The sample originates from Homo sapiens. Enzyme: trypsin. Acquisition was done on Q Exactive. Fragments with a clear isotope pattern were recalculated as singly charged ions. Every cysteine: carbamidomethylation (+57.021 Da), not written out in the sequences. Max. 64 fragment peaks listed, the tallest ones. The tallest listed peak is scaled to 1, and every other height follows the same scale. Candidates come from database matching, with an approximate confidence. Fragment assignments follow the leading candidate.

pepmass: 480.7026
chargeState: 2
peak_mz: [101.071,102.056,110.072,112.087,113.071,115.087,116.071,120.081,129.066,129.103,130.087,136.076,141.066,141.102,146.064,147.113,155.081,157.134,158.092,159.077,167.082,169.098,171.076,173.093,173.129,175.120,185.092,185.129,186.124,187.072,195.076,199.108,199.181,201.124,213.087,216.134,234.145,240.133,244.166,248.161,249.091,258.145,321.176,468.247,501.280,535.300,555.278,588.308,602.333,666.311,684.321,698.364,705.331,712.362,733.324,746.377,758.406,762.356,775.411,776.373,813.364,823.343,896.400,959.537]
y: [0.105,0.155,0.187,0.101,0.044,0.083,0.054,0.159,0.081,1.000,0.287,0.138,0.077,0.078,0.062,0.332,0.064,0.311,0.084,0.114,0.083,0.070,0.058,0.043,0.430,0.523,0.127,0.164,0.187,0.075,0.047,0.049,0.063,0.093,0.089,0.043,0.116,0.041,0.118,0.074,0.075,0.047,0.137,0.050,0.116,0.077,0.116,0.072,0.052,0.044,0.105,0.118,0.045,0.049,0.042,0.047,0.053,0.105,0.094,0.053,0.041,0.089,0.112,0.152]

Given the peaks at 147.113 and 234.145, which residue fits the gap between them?
The two peaks differ by 87.032; this matches serine (S), residue mass 87.032.

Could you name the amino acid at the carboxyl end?
K, that is, lysine.

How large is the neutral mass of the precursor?
959.391 Da; that is (m/z − 1.00728) times 2.

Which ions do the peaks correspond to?
102.056  immonium E
120.081  immonium F
129.103  y1-H2O
130.087  y1-NH3
147.113  y1
213.087  b2-CH4SO
216.134  y2-H2O
234.145  y2
249.091  a2
321.176  y3
468.247  y4
555.278  y5
666.311  y6-H2O
684.321  y6
813.364  y7

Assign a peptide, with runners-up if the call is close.
#1 M[+15.9949]EESFSSK, probability 99%

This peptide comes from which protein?
Lamina-associated polypeptide 2, isoforms beta/gamma (TMPO, P42167), residues 382 to 389.

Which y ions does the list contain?
y1, y2, y3, y4, y5, y6 and y7.

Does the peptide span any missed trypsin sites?
None present.